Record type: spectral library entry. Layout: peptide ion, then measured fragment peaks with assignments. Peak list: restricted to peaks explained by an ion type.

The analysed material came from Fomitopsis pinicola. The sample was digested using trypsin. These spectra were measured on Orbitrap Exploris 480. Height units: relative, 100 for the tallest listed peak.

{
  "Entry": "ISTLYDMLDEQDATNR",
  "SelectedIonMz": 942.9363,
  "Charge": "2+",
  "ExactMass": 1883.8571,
  "MZ": [136.0752,175.1193,183.1140,284.1589,302.1714,390.2057,397.2452,461.2444,576.2716,704.3372,833.3754,948.3984,1061.4867,1192.5283,1307.5455,1470.6156],
  "rel_int": [20,28,18,100,32,20,18,41,18,25,53,74,62,43,98,60],
  "ann": ["immonium Y","y1","b2-H2O","b3-H2O","b3","y3","b4-H2O","y4","y5","y6","y7","y8","y9","y10","y11","y12"]
}
Chance of being right: 0.99